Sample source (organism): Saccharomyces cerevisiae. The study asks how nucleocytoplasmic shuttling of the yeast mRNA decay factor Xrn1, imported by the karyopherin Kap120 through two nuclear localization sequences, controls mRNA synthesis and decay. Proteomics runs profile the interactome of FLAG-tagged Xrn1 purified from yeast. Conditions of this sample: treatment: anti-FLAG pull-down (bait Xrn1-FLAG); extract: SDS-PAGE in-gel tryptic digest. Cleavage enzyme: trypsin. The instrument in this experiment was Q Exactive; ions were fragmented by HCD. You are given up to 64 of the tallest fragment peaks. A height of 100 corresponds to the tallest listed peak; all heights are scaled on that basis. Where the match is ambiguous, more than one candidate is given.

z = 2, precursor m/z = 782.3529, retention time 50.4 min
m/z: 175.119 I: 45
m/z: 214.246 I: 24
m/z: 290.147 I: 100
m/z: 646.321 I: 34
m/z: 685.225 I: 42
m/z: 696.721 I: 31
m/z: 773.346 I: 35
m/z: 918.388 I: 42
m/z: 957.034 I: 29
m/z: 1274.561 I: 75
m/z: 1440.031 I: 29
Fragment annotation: 175.119 [y1], 290.147 [y2], 646.321 [y5], 773.346 [prec-H2O++], 918.388 [b9], 1274.561 [b12]
Putative peptide: ASNSASREDQLDDR [0.60]
Neutral mass: 1562.691 Da